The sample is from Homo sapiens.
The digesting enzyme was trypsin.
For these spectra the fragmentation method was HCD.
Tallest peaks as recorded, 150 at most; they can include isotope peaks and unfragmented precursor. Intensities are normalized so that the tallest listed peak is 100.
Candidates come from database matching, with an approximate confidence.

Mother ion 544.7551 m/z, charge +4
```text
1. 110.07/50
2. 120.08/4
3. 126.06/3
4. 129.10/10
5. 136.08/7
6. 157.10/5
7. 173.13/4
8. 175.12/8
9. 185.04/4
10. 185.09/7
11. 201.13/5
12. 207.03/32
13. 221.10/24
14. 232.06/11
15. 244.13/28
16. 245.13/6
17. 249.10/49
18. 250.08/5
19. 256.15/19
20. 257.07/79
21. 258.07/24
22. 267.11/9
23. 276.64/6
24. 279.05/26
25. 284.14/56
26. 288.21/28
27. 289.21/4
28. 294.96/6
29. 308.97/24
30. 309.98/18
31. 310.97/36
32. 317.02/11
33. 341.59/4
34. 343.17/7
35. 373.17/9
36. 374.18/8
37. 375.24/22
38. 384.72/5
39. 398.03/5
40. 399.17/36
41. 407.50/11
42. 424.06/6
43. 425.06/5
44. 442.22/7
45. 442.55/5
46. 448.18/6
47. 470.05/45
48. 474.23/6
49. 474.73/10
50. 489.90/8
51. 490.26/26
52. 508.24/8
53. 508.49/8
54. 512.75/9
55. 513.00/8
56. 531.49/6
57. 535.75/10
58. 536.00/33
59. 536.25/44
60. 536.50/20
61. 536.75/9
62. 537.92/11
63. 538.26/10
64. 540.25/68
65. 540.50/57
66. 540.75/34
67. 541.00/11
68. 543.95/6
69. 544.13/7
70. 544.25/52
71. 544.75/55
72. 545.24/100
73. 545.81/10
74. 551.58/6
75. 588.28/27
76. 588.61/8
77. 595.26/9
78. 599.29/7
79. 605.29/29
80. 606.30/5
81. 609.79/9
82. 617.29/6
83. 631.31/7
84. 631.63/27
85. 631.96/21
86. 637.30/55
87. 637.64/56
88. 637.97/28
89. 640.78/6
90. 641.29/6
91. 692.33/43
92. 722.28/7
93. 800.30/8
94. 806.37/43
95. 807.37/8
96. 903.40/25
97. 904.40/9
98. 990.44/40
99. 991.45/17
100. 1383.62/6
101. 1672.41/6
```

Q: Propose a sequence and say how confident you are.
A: EHFRPTQSYSHNSDDLSR 0.99

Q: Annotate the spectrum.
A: 540.25 precursor-18(4+), 540.50 precursor-17(4+), 637.64 y16(3+)+i, 637.30 y16(3+), 110.07 immonium H, 249.10 b2-18, 536.25 y14(3+), 806.37 y7, 692.33 y6, 540.75 precursor-17(4+)+i, 605.29 y5, 637.97 y16(3+)+2i, 588.28 y15(3+), 490.26 y4, 375.24 y3, 541.00 precursor-17(4+)+2i, 267.11 b2, 807.37 y7+i, 175.12 y1, 588.61 y15(3+)+i, 136.08 immonium Y, 617.29 b10(2+), 276.64 b4-18(2+), 640.78 y11(2+), 606.30 y5+i, 120.08 immonium F